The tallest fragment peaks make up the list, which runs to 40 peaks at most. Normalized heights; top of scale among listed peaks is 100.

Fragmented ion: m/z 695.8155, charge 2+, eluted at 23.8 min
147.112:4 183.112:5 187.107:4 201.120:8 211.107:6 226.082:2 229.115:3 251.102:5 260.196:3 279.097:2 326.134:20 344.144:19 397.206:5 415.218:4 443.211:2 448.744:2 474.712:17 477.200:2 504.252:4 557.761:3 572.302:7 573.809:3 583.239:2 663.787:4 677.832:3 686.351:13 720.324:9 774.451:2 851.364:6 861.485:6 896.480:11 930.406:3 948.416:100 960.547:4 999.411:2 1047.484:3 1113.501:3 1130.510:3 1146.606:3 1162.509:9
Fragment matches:
201.120 a2
211.107 b2-H2O
229.115 b2
326.134 b3-H2O
344.144 b3
415.218 a4
443.211 b4
474.712 y9++
504.252 y5
720.324 y7
851.364 y8
930.406 y9-H2O
948.416 y9
1047.484 y10
1162.509 y11
Candidate sequences:
1. EVDVPMSESGANR | 0.99
Mods: none
Molecular formula: C55H91N17O23S
Precursor error: -2.2 ppm
Cleavages seen: 6 of 12
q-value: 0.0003
Measured neutral mass: 1389.616 Da
Order not shown by the fragments: E1-V2, S7-E8, S9-R13

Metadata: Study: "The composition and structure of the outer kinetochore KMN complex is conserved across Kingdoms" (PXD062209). The sample derives from Arabidopsis thaliana. Sample details: material: cell suspension culture; extract: GSrhino affinity purification, on-bead digest. The digest was prepared with trypsin. Mass spectrometer used: Q Exactive.